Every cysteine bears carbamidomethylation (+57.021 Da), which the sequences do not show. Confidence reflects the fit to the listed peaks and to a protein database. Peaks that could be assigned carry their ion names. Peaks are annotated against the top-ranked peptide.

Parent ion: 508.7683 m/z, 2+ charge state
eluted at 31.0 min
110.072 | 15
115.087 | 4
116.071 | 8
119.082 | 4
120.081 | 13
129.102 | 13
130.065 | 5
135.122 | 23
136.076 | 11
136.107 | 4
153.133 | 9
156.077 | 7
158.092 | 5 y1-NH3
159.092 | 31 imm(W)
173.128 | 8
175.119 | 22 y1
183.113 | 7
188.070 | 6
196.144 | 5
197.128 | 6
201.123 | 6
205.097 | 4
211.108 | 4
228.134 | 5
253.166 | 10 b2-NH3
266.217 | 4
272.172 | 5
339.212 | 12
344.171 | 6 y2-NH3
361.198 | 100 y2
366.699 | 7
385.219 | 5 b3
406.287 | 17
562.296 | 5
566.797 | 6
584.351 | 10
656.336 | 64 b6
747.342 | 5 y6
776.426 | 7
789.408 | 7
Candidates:
* LRDVGDWR (firm, 98%)
Modifications: none | Monoisotopic mass: 1015.5199 Da | Matched intensity: 50% | Bonds covered: 4 of 7 | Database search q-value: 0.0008 | Neutral mass: 1015.522 Da | Order not fixed by the main ion series: L1-R2, V4-D6

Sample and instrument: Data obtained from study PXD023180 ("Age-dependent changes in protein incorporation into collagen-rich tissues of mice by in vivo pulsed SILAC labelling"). This one is from Mus musculus. Proteolytic enzyme: trypsin. Note that fragmentation was by HCD.